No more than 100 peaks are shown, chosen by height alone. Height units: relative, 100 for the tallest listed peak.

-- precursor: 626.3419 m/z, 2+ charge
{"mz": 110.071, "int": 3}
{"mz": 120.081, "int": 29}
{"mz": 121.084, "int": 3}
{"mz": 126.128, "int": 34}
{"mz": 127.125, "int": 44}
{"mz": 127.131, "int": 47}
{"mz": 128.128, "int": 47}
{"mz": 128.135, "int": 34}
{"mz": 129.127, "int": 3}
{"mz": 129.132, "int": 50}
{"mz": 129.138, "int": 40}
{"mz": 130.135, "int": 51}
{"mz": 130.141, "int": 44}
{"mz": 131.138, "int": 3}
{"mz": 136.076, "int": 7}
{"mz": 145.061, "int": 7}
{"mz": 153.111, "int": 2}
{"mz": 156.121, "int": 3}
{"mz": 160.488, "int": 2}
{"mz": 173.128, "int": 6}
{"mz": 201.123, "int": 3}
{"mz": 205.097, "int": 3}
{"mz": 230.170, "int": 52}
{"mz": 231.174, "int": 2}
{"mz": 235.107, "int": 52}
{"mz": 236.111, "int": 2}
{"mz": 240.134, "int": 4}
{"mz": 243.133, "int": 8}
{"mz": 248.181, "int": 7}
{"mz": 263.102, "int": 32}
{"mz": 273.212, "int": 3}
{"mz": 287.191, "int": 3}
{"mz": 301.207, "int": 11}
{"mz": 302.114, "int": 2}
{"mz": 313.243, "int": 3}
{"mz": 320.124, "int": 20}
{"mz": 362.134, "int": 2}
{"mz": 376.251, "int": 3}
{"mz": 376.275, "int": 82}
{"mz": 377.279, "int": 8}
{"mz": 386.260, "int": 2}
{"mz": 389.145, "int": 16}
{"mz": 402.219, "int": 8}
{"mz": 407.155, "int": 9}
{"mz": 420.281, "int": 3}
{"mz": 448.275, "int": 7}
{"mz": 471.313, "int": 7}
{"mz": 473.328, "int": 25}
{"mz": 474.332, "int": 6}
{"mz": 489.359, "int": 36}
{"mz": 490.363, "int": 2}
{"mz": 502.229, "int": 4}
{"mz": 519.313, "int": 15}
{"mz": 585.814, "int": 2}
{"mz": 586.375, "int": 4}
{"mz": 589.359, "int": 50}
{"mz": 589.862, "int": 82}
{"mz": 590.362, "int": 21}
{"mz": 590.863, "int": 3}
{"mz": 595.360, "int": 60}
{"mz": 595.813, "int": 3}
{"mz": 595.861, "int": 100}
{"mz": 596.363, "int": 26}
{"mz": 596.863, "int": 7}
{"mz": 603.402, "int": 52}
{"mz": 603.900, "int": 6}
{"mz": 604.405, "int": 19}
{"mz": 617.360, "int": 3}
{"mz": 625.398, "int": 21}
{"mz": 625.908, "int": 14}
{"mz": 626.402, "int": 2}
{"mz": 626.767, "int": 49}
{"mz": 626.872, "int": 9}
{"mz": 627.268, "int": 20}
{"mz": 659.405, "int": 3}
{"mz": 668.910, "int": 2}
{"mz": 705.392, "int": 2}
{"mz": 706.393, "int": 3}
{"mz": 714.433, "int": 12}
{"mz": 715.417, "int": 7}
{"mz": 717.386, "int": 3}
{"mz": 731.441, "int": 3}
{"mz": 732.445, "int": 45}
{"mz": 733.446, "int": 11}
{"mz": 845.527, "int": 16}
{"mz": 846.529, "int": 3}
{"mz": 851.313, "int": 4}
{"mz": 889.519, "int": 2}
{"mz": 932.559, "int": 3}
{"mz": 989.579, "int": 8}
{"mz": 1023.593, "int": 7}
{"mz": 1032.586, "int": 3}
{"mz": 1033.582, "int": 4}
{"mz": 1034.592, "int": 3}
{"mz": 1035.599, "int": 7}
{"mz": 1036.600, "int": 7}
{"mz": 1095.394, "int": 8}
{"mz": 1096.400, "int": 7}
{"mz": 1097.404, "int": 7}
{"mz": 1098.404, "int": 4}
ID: DFGSLENLK(tmt)
Assignment confidence: secure, 99%
PTMs: a TMT 6/10/11-plex tag on K9; Intensity explained: 58%; Order taken from the database: D1-F2
Peaks accounted for:
y(1): 376.28
a(2): 235.11
y(3): 603.40
tag ion: 230.17
reporter ion: 130.14
reporter ion: 129.13
reporter ion: 128.13
reporter ion: 127.13
y(4): 732.45
reporter ion: 130.14
reporter ion: 127.13
reporter ion: 129.14
y(2): 489.36
reporter ion: 128.14
reporter ion: 126.13
b(2): 263.10
Imm-F: 120.08
b(3): 320.12
y(3) isotope: 604.41
b(4)-H2O: 389.15
y(5): 845.53
y(4)-H2O: 714.43
y(4) isotope: 733.45
b(4): 407.16
y(7): 989.58
LE internal: 243.13
y(1) isotope: 377.28
y(4)-NH3: 715.42
GS internal: 145.06
SL-CO internal: 173.13
y(3)-NH3: 586.38
b(5)-H2O: 502.23
Imm-F isotope: 121.08
SL internal: 201.12
y(6): 932.56
reporter ion: 131.14
FG internal: 205.10
reporter ion: 129.13
y(5) isotope: 846.53
tag ion isotope: 231.17
y(2) isotope: 490.36
b(3)-H2O: 302.11
a(2) isotope: 236.11

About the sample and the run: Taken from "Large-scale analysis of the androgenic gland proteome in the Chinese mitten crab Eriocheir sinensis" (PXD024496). In terms of species, the sample is from Eriocheir sinensis. Protease for the digest: trypsin. Mass spectrometer Q Exactive HF, fragmentation HCD.